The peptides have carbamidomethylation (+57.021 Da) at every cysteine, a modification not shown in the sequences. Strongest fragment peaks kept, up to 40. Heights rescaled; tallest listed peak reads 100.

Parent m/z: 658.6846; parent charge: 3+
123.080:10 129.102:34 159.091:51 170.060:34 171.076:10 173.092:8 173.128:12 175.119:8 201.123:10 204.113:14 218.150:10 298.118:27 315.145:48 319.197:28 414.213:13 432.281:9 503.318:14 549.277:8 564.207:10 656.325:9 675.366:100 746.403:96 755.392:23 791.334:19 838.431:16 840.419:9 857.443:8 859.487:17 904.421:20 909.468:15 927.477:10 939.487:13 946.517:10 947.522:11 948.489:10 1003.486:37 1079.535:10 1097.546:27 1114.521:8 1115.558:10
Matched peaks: 218.150 y2, 319.197 y3, 432.281 y4, 503.318 y5, 675.366 y7, 746.403 y8, 859.487 y9, 946.517 y10, 656.325 b6, 755.392 b7, 927.477 b9, 1115.558 b11, 129.102 y1-18, 201.123 y2-17, 838.431 b8-18, 909.468 b9-18, 1097.546 b11-18, 549.277 b11-18^2, 173.092 TA internal, 947.522 y10+i
Proposed sequence: KLSPDDVTATSLAGDAITAK
Estimated probability: 0.99
Mods: none | Chemical formula: C84H144N22O32 | Calculated monoisotopic mass: 1973.0317 Da | Bonds covered: 11 of 19 | Protein match: Phosphoglucomutase (pgm, P74643) | Location: 485-504 | Species: Synechocystis sp. | Measured neutral mass: 1973.032 Da

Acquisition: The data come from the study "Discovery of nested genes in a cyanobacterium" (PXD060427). This sample is of Synechocystis sp. PCC 6803 origin. Recorded for this sample: strain: PCC 6803; material: cells; genotype: wild type with plasmid pVZ322S expressing Slr1079-3xFLAG; treatment: bait: Slr1079-3xFLAG; time: 24 h after rhamnose induction; medium: CD medium (high-density cultivation); extract: anti-FLAG co-immunoprecipitation eluate. The proteins underwent trypsin digestion. Run on Q Exactive HF. Note that fragments of known charge are reported as if singly charged.